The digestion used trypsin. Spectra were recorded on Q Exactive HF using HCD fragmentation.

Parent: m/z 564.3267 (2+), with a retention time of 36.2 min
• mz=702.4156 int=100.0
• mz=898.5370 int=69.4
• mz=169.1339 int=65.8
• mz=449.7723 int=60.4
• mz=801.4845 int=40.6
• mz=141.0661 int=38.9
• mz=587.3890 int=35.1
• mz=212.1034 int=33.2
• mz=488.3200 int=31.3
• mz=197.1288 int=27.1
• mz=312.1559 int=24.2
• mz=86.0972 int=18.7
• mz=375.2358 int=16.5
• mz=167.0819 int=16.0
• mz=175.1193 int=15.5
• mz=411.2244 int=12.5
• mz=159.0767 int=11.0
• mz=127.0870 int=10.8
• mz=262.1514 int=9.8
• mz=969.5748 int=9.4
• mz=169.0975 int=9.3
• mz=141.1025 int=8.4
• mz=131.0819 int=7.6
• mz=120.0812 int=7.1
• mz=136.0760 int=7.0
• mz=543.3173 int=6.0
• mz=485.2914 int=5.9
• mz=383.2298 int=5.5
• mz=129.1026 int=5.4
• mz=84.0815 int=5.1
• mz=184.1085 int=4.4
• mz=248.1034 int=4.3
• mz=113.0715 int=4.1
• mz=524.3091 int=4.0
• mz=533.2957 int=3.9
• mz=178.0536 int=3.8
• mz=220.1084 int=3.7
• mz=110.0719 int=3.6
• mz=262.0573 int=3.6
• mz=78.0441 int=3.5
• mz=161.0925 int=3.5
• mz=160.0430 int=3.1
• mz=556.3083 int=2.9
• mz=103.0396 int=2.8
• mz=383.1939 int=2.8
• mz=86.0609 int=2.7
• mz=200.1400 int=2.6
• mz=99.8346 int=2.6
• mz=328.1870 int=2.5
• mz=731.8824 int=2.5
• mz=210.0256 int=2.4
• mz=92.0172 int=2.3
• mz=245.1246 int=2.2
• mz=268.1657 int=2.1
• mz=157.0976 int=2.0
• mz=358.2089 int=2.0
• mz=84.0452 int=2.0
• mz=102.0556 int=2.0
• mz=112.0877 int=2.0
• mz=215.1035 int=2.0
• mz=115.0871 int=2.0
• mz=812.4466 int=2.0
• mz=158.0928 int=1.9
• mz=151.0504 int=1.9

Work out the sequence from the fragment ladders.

Neutral mass 1126.639 Da (precursor m/z 564.3267, 2+).

y series, C-terminal end first, starting from the mass of water plus a proton (19.018):
y1 175.1193: +156.1015 = R
y2 262.1514: +87.0321 = S
y3 375.2358: +113.0844 = L/I
y4 488.3200: +113.0842 = L/I
y5 587.3890: +99.0690 = V
y6 702.4156: +115.0266 = D
y7 801.4845: +99.0689 = V
y8 898.5370: +97.0525 = P
y9 969.5748: +71.0378 = A
The gap from the last y ion to the whole peptide (MH+) is 158.07, which corresponds to maybe A + S, or G + T; order not shown

Combined: {158.07}APVDVLLSR. These steps give only the mass of each gap. L is written for L/I.

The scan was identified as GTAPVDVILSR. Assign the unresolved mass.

GT accounts for the 158.07 gap (calc. 158.069).
The peptide's calculated mass is 1126.635 Da.

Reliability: 0.99
Interpreted peaks:
  702.4156 y6
  898.5370 y8
  169.1339 internal-PV-CO
  449.7723 y8 2+
  801.4845 y7
  141.0661 b2-H2O
  587.3890 y5
  212.1034 b3-H2O
  488.3200 y4
  197.1288 internal-PV
  312.1559 internal-PVD
  86.0972 imm(L/I)
  375.2358 y3
  175.1193 y1
  411.2244 internal-PVDV
  159.0767 b2
  262.1514 y2
  969.5748 y9
  169.0975 internal-AP
  141.1025 internal-AP-CO
  131.0819 a2
  485.2914 y9 2+
  524.3091 internal-PVDVI
  383.1939 internal-APVD
  328.1870 internal-DVI
  245.1246 y2-NH3
  268.1657 internal-APV
  358.2089 y3-NH3
  112.0877 imm(R-NH3)
  215.1035 internal-VD
  158.0928 y1-NH3